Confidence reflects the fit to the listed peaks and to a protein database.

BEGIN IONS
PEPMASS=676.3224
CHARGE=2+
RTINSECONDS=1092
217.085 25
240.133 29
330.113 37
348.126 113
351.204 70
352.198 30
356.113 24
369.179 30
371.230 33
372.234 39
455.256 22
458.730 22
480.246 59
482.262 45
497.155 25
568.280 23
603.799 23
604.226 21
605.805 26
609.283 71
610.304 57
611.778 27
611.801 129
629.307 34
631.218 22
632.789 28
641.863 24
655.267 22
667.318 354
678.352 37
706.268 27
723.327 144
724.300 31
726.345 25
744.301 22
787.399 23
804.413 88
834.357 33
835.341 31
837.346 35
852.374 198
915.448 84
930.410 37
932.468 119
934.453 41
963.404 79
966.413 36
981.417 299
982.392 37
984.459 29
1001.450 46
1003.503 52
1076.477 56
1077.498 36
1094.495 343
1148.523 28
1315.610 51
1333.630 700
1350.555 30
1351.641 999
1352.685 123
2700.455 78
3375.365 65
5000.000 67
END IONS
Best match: EKLEENEEFGK [very high, 99%]
Elemental formula: C58H90N14O23; Calculated monoisotopic mass: 1350.6303 Da; Mass error: -0.1 ppm; Explained intensity: 55%; Bond coverage: 9 of 10; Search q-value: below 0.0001; Order taken from the database: G10-K11
Peak labels:
- 351.204: y3+
- 480.246: y4+
- 609.283: y5+
- 723.327: y6+
- 852.374: y7+
- 981.417: y8+
- 1094.495: y9+
- 611.801: y10++
- 371.230: b3+
- 629.307: b5+
- 1001.450: b8+
- 1148.523: b9+
- 834.357: y7-H2O+
- 835.341: y7-NH3+
- 963.404: y8-H2O+
- 1076.477: y9-H2O+
- 240.133: b2-H2O+
- 482.262: b4-H2O+
- 667.318: precursor-H2O++
- 1351.641: precursor+

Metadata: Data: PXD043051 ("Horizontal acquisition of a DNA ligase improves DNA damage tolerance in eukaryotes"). Derived from Adineta vaga. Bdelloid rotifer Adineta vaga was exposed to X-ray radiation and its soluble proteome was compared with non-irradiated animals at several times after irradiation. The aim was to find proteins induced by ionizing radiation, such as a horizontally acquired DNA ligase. Soluble protein extraction by Dounce lysis, dialysis, FASP tryptic digestion, nanoUHPLC (C18 25 cm) on timsTOF Pro (Bruker) nanoLC-MS/MS. Sample details: material: whole animal soluble protein extract. Proteins were cut into peptides with trypsin. Instrument for these spectra: timsTOF Pro.